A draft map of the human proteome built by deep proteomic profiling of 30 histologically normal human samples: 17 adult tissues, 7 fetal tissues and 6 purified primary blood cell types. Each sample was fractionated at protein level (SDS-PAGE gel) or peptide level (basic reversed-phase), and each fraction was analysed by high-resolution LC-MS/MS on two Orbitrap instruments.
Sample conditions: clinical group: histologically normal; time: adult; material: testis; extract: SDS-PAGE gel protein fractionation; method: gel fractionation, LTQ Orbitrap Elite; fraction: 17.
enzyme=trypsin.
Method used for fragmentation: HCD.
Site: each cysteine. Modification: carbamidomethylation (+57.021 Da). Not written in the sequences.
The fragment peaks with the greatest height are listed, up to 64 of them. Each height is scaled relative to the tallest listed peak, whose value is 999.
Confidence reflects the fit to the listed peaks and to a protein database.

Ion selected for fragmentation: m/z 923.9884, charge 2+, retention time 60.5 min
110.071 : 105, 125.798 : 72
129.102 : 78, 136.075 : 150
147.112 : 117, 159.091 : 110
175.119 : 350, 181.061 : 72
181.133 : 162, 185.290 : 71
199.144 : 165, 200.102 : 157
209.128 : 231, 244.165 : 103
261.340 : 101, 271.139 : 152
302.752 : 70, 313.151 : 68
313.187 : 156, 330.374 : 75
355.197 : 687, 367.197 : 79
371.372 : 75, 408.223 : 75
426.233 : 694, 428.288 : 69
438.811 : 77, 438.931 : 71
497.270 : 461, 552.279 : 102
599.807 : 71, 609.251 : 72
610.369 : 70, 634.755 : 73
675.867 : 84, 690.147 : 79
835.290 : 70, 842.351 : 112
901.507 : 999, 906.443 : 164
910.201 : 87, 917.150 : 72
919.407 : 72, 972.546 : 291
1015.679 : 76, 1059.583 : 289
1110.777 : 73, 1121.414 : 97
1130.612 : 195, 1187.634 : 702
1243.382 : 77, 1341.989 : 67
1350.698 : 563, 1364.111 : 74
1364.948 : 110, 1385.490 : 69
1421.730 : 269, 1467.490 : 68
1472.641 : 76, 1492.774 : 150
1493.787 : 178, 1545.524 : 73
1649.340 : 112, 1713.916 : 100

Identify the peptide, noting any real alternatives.
[Acetyl]-ALQAAYGASAPSVTSAALR
Confidence: 0.99

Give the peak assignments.
175.119 [y1+]; 901.507 [y9+]; 972.546 [y10+]; 1059.583 [y11+]; 1130.612 [y12+]; 1187.634 [y13+]; 1350.698 [y14+]; 1421.730 [y15+]; 1492.774 [y16+]; 355.197 [b3+]; 426.233 [b4+]; 497.270 [b5+]; 209.128 [b2-H2O+]; 408.223 [b4-H2O+]; 199.144 [a2+]; 200.102 [int. QA]; 271.139 [int. QAA]; 313.187 [int. LQA]; 136.075 [immonium Y]; 1493.787 [y16+ iso1]

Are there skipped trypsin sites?
None were missed.